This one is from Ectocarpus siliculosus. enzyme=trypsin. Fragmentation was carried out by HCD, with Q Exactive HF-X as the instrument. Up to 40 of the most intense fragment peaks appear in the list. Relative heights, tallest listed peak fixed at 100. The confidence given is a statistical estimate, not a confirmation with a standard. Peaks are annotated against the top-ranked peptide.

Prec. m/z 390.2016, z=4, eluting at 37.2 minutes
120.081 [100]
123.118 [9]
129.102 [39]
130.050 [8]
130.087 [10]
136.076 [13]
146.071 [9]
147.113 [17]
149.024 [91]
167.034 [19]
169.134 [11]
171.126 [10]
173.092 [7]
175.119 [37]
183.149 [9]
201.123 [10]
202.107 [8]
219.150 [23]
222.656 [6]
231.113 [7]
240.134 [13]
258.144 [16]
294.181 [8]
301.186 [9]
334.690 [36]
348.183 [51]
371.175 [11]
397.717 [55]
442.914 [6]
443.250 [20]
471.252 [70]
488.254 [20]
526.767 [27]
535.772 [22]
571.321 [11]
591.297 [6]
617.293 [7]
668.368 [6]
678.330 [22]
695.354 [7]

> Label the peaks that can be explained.
y1 +R (175.119), y5 (695.354), y5^2 (348.183), y6^2 +V (397.717), y7^2 +F (471.252), y8^2 +E (535.772), b2 +KE (258.144), b4 +MV (488.254), b5 +E (617.293), y4-NH3 (591.297), y5-NH3 (678.330), y8-H2O^2 (526.767), b2-H2O (240.134), b3-H2O (371.175), imm F (120.081), imm Y (136.076)

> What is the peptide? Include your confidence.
{"KEMVEFVSNYRR": "99%"}

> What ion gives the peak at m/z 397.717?
Peak m/z 397.717 -> y6^2: the last 6 residues (VSNYRR), charge 2+.

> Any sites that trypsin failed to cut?
2 skipped, after K1 and R11.